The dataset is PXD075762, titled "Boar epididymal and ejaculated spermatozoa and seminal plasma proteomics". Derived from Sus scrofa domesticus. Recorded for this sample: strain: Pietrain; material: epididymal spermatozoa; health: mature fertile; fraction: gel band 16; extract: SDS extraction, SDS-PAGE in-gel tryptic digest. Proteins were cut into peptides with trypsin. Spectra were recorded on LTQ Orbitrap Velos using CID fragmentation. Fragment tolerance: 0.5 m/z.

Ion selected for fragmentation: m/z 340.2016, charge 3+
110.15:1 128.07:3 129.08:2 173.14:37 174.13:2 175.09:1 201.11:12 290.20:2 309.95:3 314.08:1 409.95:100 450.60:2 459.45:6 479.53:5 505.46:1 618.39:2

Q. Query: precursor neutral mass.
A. With 1.00728 as the proton mass, (m/z − 1.00728) × 3 = 1017.583 Da.

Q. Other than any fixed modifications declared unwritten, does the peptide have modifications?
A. No.

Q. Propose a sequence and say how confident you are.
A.
1. TVSLLSKDR [0.99]

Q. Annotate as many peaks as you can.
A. 173.14 [a2], 201.11 [b2 or b4++], 290.20 [y2], 309.95 [y5++], 409.95 [y7++], 459.45 [y8++], 618.39 [y5]

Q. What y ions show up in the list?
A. y2, y5, y7 and y8.

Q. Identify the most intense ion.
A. It is y7++ at m/z 409.95: the last 7 residues (SLLSKDR), charge 2+.

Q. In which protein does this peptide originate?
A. Transmembrane protein 190 (TMEM190, A0A8D1UJD2), residues 125 to 133 (shared; other genes: 1).